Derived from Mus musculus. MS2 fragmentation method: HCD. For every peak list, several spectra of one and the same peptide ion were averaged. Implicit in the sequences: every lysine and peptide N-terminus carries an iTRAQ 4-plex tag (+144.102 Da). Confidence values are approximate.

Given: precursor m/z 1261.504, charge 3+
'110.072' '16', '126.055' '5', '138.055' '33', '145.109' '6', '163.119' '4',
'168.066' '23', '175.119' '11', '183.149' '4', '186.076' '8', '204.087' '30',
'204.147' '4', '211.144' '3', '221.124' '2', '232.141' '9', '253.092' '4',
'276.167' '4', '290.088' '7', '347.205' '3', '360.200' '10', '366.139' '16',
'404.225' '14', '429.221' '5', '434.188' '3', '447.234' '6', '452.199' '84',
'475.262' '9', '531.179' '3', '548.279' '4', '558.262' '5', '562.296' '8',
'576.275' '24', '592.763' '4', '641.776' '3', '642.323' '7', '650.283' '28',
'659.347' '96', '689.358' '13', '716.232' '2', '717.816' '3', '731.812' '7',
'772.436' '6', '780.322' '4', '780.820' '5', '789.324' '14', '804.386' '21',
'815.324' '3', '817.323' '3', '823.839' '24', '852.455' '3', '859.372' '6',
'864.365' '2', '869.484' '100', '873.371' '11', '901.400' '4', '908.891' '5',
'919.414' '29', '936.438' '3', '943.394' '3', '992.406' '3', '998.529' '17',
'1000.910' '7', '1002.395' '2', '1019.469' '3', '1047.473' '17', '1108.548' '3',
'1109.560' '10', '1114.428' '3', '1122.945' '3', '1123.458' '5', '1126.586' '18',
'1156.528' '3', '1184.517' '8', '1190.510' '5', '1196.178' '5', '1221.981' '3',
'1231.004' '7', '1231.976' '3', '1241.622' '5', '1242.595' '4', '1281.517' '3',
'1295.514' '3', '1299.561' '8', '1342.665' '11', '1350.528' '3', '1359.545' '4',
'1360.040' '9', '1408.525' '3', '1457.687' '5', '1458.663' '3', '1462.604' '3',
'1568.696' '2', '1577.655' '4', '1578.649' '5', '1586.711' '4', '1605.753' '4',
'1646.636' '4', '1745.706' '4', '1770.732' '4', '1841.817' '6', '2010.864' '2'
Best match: SQSELDDQHDYDS[Phospho]VAS[Phospho]DEDTDQEPLPSAGATR - 99%
Modified residues: phosphorylation on S13 and phosphorylation on S16
Calculated mass: 3781.4911 Da
Share of listed intensity explained: 66%
Protein match: ARF GTPase-activating protein GIT1 (Git1, Q68FF6)
Identified fragments: 110.072 immonium H, 145.109 whole tag, 175.119 y(1), 183.149 internal PL-CO, 204.147 a(1), 211.144 internal PL, 232.141 b(1), 253.092 internal HD, 276.167 y(2), 347.205 y(3), 360.200 b(2), 404.225 y(4), 429.221 b(3)-H2O, 447.234 b(3), 475.262 y(5), 531.179 internal HDYD, 548.279 a(4), 558.262 b(4)-H2O, 562.296 y(6), 576.275 b(4), 592.763 b(9) 2+, 641.776 b(10)-NH3 2+, 642.323 y(7)-NH3, 650.283 b(10) 2+, 659.347 y(7), 689.358 b(5), 731.812 b(11) 2+, 772.436 y(8), 780.322 b(12)-H2O 2+, 780.820 b(12)-NH3 2+, 789.324 b(12) 2+, 804.386 b(6), 823.839 b(13)-H3PO4 2+, 852.455 y(9)-NH3, 869.484 y(9), 873.371 b(14)-H3PO4 2+, 901.400 b(7)-H2O, 908.891 b(15)-H3PO4 2+, 919.414 b(7), 998.529 y(10), 1019.469 a(8), 1047.473 b(8), 1109.560 y(11)-NH3, 1114.428 b(18)-H3PO4 2+, 1126.586 y(11), 1156.528 a(9), 1184.517 b(9), 1241.622 y(12), 1299.561 b(10), 1342.665 y(13), 1408.525 b(23)-H3PO4 2+, 1457.687 y(14), 1462.604 b(11), 1577.655 b(12), 1578.649 b(12) isotope, 1586.711 y(15), 1841.817 y(18)-H3PO4